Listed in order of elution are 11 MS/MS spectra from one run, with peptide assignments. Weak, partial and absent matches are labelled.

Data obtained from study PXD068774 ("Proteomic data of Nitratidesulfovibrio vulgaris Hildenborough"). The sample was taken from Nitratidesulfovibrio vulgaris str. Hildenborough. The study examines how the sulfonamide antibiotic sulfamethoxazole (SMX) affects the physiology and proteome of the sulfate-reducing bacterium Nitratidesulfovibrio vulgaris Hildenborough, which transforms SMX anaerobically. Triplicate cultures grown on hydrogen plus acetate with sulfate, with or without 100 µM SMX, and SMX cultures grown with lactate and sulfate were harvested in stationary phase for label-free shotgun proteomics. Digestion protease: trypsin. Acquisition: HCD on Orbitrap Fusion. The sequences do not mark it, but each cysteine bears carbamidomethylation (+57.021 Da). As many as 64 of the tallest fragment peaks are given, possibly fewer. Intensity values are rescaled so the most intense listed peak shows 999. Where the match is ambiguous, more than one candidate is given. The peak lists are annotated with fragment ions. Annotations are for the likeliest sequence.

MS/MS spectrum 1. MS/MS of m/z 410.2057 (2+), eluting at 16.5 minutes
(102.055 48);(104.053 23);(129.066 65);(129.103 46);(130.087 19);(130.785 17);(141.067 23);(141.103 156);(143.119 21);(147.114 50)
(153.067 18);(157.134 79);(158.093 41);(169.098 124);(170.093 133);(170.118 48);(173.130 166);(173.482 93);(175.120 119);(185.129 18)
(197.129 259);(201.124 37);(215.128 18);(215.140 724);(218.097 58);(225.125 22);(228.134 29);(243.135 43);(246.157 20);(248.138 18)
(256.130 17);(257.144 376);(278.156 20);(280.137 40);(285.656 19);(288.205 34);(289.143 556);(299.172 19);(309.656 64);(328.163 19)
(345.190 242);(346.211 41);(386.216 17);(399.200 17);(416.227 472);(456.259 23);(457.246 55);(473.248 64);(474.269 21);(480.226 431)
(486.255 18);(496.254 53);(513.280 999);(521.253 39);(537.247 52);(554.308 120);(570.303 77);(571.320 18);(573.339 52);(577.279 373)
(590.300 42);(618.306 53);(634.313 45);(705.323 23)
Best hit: no confident match
Precursor neutral mass: 818.397 Da

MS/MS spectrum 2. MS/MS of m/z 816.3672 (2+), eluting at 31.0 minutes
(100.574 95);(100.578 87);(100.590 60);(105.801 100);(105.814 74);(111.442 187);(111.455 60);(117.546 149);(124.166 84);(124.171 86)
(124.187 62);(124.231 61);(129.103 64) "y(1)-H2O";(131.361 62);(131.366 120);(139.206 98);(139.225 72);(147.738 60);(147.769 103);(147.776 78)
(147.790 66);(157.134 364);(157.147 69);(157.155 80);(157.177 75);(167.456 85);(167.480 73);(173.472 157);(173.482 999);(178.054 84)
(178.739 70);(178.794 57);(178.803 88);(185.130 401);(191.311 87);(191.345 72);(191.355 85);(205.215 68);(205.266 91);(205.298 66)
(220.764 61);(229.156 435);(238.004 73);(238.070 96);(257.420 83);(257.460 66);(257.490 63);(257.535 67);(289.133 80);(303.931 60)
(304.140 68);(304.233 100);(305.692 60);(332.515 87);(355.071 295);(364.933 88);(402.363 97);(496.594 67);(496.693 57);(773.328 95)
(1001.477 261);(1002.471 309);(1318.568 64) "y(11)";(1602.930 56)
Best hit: DVVDMGDFEYAKDK, about even, 60%; or something else, about even, 40%
Precursor neutral mass: 1630.720 Da

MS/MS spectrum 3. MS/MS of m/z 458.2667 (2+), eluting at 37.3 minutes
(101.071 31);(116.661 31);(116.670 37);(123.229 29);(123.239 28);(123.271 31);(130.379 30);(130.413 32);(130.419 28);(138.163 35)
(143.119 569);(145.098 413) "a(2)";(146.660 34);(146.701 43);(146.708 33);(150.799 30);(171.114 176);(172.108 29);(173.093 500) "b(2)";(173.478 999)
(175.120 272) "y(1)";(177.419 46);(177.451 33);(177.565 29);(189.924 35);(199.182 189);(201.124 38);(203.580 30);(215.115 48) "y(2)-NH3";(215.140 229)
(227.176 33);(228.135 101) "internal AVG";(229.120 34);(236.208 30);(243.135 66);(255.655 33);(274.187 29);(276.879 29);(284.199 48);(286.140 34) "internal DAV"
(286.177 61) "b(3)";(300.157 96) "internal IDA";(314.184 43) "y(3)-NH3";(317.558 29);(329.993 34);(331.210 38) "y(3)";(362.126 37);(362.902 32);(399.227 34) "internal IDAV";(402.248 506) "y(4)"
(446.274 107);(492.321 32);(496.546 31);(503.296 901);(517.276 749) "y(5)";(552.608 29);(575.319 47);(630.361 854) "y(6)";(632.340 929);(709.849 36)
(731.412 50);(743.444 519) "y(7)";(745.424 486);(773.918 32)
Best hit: TAIIDAVGR, highly likely, 90%
PTMs: none
Theoretical neutral mass: 914.5185 Da
Precursor mass error: +0.3 ppm
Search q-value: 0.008
Protein match: Glycolate oxidase, subunit GlcD, putative (DVU_0390, Q72F25)
Precursor neutral mass: 914.519 Da

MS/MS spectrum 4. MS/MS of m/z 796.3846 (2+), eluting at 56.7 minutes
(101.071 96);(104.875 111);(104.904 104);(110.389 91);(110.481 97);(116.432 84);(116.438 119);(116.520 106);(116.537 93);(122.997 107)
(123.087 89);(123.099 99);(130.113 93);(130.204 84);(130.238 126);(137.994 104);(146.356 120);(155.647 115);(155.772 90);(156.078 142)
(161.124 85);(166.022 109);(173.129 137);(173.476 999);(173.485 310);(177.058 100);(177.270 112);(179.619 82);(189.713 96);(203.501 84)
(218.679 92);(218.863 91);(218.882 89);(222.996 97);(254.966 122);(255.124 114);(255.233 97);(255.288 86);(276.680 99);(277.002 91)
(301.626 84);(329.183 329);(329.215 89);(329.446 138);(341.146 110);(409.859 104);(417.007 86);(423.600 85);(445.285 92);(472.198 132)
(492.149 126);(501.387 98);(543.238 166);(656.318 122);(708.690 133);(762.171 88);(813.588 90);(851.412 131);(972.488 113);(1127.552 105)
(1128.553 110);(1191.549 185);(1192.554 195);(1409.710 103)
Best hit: no reliable match
Precursor neutral mass: 1590.755 Da

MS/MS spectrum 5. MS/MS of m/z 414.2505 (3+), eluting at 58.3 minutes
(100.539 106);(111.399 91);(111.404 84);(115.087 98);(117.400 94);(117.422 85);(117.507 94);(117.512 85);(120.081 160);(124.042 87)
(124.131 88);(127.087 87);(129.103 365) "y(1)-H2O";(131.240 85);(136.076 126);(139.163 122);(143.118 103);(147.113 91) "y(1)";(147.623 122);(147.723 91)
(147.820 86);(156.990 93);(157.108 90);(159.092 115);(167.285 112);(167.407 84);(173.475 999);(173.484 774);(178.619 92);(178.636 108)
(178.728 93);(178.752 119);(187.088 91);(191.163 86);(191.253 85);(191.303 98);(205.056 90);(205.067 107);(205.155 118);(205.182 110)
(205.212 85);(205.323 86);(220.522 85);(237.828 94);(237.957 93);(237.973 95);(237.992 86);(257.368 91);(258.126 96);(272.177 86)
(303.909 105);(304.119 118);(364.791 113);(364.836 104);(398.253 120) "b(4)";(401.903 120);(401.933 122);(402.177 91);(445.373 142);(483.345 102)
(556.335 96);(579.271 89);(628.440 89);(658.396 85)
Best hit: RVAALKPGETAK, about even, 40%; or something else, about even, 60%
Precursor neutral mass: 1239.730 Da

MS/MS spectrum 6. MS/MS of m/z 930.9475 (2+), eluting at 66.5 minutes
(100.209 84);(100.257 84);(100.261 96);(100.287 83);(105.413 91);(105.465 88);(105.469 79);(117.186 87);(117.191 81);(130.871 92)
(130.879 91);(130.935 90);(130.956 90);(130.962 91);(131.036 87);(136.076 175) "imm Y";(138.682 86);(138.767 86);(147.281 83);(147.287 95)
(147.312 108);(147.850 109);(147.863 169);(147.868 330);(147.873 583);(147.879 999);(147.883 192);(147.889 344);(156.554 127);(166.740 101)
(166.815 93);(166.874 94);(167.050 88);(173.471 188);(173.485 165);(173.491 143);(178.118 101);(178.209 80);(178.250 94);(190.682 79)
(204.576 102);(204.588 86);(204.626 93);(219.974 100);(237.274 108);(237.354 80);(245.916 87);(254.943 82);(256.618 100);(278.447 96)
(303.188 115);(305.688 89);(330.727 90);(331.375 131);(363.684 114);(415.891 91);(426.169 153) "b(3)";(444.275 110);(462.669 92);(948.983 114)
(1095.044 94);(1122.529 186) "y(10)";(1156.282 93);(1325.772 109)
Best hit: FDYLVTPCATCTATIK, about even, 60%; or something else, about even, 40%
Precursor neutral mass: 1859.880 Da

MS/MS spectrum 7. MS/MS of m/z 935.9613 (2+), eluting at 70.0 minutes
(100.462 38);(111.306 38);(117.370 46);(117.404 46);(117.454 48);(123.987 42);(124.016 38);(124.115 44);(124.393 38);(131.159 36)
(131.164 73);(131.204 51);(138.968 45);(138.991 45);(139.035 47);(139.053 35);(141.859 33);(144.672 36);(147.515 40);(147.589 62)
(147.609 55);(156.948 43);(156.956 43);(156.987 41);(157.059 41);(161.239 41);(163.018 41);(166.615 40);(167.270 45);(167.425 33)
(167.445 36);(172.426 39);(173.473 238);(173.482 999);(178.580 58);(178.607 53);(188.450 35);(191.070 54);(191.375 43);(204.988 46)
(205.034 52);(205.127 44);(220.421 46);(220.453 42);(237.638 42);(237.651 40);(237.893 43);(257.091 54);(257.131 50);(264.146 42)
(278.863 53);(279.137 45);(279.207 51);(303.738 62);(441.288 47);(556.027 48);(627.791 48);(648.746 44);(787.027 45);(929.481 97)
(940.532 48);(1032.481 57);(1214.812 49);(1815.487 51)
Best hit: no confident match
Precursor neutral mass: 1869.908 Da

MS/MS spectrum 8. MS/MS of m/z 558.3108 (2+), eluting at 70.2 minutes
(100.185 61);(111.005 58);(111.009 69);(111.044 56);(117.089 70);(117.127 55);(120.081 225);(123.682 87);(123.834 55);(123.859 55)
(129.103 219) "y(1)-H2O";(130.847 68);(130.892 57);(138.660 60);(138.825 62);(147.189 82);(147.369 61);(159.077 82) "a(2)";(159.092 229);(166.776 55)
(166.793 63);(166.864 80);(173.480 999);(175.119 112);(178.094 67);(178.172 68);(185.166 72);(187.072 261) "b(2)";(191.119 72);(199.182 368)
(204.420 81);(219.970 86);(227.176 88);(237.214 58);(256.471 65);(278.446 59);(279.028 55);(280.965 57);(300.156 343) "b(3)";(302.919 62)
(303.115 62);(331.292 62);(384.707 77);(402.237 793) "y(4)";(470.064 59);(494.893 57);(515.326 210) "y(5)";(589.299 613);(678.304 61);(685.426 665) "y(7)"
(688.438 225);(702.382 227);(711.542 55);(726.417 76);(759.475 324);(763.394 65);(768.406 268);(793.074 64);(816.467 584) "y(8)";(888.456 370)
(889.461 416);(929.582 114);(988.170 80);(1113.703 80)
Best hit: DAIMGLLPSAK, highly likely, 85%; or something else, less likely, 15%
PTMs: none
Theoretical neutral mass: 1114.6056 Da
Precursor mass error: +1.3 ppm
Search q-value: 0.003
Protein match: Uncharacterized protein (Dvul_1773, A0A0H3A914)
Precursor neutral mass: 1114.607 Da

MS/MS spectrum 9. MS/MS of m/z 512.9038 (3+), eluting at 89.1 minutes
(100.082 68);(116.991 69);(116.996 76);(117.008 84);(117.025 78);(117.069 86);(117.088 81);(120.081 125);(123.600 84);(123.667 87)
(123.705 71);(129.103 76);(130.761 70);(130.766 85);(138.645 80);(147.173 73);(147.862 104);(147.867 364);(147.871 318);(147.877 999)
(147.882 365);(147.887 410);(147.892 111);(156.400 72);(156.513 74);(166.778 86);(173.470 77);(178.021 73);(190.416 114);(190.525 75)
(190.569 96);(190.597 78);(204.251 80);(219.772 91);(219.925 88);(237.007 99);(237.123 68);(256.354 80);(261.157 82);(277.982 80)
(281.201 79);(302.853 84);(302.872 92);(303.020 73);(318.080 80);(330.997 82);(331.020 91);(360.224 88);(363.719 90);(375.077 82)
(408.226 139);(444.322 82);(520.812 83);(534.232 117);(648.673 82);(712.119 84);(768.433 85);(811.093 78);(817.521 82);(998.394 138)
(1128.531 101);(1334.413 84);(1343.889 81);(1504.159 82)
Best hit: none found
Precursor neutral mass: 1535.690 Da

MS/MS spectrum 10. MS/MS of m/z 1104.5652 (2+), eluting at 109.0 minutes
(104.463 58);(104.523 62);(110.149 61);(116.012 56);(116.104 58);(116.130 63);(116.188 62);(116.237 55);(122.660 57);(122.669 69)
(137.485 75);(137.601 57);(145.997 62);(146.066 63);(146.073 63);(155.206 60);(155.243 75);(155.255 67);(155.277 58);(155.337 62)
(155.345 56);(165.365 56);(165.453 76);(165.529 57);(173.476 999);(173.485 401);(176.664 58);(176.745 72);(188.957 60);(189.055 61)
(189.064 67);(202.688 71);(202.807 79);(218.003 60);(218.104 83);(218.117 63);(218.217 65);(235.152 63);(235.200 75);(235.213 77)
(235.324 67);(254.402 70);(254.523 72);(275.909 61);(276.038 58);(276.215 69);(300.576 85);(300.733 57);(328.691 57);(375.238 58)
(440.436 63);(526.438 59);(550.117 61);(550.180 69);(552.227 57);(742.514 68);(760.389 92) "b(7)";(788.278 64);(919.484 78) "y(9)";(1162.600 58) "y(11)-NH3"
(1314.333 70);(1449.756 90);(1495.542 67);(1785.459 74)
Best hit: LPVSSFEPDGLFPVGTAAFEK, about even, 60%; or something else, about even, 40%
Precursor neutral mass: 2207.116 Da

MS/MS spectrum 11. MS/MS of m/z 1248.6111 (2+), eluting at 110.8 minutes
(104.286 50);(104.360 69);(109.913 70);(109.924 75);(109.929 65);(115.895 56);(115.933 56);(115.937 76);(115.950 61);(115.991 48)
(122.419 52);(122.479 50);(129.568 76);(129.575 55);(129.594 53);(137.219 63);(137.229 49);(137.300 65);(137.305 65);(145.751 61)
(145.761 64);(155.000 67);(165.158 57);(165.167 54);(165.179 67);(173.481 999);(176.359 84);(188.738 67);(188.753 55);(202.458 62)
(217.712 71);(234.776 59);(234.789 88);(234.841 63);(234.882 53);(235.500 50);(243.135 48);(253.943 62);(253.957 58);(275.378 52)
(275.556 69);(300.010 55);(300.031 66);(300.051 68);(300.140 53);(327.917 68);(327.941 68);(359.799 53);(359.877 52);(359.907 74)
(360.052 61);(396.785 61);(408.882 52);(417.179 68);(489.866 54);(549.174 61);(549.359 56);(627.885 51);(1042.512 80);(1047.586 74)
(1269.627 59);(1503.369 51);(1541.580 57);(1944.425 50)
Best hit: unknown
Precursor neutral mass: 2495.208 Da